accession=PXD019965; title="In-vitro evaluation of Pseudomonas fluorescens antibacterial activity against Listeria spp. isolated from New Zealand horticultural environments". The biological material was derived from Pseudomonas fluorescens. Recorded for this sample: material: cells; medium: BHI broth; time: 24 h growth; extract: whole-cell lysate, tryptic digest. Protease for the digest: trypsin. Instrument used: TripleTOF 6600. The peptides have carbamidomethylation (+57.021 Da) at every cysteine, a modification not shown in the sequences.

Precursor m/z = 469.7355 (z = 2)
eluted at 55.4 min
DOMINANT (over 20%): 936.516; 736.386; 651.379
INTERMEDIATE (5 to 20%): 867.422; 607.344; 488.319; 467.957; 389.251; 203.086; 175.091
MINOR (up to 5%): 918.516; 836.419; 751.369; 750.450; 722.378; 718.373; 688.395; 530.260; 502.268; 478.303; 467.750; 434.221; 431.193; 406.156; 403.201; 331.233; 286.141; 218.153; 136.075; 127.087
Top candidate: AMEEFLAK
Match confidence: almost certain
Alternatives: none
Modified residues: none | Elemental formula: C42H67N9O13S | Monoisotopic mass: 937.4579 Da | Intensity explained: 52% | Cleavages seen: 6 of 7 | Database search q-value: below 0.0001 | Precursor neutral mass: 937.456 Da
Ions assigned: [(218.153, "y2"), (331.233, "y3"), (478.303, "y4"), (607.344, "y5"), (736.386, "y6"), (867.422, "y7"), (434.221, "y7^2"), (203.086, "b2"), (718.373, "y6-H2O"), (175.091, "a2")]